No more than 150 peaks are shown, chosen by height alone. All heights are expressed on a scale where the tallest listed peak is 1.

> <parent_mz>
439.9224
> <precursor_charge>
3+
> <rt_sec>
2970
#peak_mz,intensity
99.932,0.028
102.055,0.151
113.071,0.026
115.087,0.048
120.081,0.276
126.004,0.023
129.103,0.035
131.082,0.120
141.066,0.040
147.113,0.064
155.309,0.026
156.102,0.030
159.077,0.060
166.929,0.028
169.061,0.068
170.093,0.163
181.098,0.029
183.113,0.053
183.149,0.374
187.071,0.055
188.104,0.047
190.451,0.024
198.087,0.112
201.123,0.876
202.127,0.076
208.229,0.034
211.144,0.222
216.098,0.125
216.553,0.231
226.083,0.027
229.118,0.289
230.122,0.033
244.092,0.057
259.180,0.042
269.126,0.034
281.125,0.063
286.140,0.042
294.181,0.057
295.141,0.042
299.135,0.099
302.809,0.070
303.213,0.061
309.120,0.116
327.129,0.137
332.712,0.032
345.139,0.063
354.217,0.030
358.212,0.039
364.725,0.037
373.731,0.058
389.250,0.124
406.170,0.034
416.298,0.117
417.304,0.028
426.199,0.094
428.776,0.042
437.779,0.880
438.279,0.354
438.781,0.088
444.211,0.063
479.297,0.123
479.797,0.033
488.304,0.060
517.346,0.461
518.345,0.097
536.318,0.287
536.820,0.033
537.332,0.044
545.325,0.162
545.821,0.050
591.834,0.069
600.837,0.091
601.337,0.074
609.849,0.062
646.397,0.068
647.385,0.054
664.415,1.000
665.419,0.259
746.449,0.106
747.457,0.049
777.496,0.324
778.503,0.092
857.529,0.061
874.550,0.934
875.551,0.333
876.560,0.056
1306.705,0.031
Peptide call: VEGGTPLFTLRK
Probability correct: 99%
Lower-ranked matches: none
Mods: none | Monoisotopic mass: 1316.7452 Da | Error: +0.1 ppm | Intensity explained: 83% | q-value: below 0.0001 | Source protein: Dihydrolipoyllysine-residue succinyltransferase component of 2-oxoglutarate dehydrogenase complex, mitochondrial (Dlst, Q9D2G2) | Location: 135-146 | Measured neutral mass: 1316.745 Da | Order not shown by the fragments: none
Fragment matches: 147.113: y1; 303.213: y2; 416.298: y3; 517.346: y4; 259.180: y4 2+; 664.415: y5; 332.712: y5 2+; 777.496: y6; 389.250: y6 2+; 874.550: y7; 437.779: y7 2+; 488.304: y8 2+; 545.325: y10 2+; 609.849: y11 2+; 229.118: b2; 286.140: b3; 444.211: b5; 129.103: y1-H2O; 647.385: y5-NH3; 857.529: y7-NH3; 428.776: y7-H2O 2+; 479.297: y8-H2O 2+; 536.318: y10-H2O 2+; 600.837: y11-H2O 2+; 426.199: b5-H2O; 201.123: a2; 131.082: int GT-CO; 141.066: int GT-H2O; 159.077: int GT; 169.061: int EG-H2O; 183.149: int PL-CO; 187.071: int EG; 198.087: int GGT-H2O; 211.144: int PL; 216.098: int GGT; 226.083: int EGG-H2O; 244.092: int EGG; 345.139: int EGGT; 358.212: int PLF; 102.055: immonium E; 120.081: immonium F; 202.127: a2 M+1; 230.122: b2 M+1; 417.304: y3 M+1; 438.279: y7 2+ M+1; 438.781: y7 2+ M+2; 479.797: y8-H2O 2+ M+1; 518.345: y4 M+1; 536.820: y10-H2O 2+ M+1; 601.337: y11-H2O 2+ M+1; 665.419: y5 M+1; 778.503: y6 M+1; 875.551: y7 M+1; 876.560: y7 M+2

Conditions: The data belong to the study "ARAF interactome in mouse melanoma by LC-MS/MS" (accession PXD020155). The sample is from Mus musculus. Recorded for this sample: strain: NRAS-mutated mouse melanoma cells; material: cultured melanoma cells; medium: HAM F-12 with 10% fetal bovine serum; extract: anti-ARAF immunoprecipitation, on-bead tryptic digest. Digestion protease: trypsin. Instrument: Q Exactive HF-X; fragmentation: HCD.